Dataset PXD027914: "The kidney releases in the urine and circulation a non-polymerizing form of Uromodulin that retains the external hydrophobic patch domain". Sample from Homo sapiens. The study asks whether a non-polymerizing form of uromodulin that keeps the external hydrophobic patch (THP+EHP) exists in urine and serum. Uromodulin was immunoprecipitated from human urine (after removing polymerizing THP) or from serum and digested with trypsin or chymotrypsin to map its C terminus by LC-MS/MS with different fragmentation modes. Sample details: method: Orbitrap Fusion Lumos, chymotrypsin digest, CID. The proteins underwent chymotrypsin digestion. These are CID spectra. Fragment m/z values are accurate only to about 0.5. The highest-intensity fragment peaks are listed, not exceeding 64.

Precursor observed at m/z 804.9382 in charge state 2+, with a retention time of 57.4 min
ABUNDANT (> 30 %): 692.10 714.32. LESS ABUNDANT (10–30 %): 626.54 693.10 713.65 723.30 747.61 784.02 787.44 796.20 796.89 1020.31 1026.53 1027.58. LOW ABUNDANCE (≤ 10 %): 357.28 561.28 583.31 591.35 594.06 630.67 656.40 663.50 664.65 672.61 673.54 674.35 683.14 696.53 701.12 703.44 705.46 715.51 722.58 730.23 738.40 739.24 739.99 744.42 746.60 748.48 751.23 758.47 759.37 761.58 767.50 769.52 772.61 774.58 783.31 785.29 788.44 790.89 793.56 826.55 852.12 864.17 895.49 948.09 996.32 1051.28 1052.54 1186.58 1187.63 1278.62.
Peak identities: 703.44 = y6; 1026.53 = y9; 1186.58 = y10; 692.10 = y12^2; 583.31 = b5; 1278.62 = b11; 796.20 = precursor-18^2; 796.89 = precursor-17^2; 1027.58 = y9 iso1
Assignment: LLPVC[Carbamidomethyl]PPEEKDAKL (confidence 99%)
Theoretical neutral mass: 1607.8593 Da
Precursor error: +1.6 ppm
Share of listed intensity explained: 30%
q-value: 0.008
Protein match: Glutathione S-transferase A1 (GSTA1, P08263)